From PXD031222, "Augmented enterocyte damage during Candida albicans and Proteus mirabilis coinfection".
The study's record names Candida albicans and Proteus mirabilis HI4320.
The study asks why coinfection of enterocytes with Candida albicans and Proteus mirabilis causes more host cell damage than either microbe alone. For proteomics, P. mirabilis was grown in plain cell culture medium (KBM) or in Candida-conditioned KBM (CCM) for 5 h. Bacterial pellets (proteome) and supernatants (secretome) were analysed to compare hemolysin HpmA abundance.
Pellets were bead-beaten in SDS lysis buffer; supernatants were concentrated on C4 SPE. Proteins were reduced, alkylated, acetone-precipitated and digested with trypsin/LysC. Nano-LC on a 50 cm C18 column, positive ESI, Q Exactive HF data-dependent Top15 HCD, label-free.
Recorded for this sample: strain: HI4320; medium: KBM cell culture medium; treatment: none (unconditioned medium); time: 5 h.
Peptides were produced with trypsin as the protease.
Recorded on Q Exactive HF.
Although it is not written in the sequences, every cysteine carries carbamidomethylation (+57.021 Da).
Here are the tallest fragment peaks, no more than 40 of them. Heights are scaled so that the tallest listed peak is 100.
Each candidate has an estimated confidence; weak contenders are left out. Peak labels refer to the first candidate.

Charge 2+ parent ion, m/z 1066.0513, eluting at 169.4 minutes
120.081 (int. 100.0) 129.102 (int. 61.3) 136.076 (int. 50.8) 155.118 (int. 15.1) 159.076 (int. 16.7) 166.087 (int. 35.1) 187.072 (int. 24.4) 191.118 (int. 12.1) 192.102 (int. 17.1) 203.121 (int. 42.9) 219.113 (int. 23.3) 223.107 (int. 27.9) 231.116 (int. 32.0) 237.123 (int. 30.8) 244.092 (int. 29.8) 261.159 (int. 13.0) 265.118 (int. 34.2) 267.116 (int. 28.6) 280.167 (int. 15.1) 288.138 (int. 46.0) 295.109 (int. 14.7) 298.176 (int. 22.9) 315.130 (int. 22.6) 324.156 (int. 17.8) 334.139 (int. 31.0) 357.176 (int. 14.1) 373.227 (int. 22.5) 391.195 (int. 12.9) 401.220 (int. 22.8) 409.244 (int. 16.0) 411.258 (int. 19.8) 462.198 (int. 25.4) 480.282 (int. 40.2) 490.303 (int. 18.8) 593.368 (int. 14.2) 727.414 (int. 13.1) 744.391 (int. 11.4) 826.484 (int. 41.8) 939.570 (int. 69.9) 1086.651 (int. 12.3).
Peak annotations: 166.087: y1; 223.107: y2; 324.156: y3; 231.116: b2; 288.138: b3; 401.220: b4; 727.414: b7; 826.484: b8; 939.570: b9; 203.121: a2; 373.227: a4; 159.076: int(TG); 187.072: int(AD); 191.118: int(FA-CO); 219.113: int(FA); 237.123: int(YT-CO); 244.092: int(DQ); 261.159: int(IF); 265.118: int(YT); 267.116: int(MY-CO); 280.167: int(PTV-H2O); 295.109: int(MY); 298.176: int(PTV); 315.130: int(ADQ); 334.139: int(FAD); 357.176: int(DQI); 411.258: int(PTVI); 462.198: int(FADQ); 120.081: immonium F; 136.076: immonium Y
Candidate peptides:
- VMGLKPTVIFADQIMYTGF [very strong]
Modified residues: none | Formula: C100H155N21O26S2 | Calculated mass: 2130.0894 Da | Error: -0.6 ppm | Explained intensity: 80% | Bond coverage: 9 of 18 | Protein's organism: Proteus mirabilis | Neutral mass: 2130.088 Da | Cleavage: one end was not made by the enzyme | Residues the ladder does not order: V1-M2, K5-T7, F10-Y16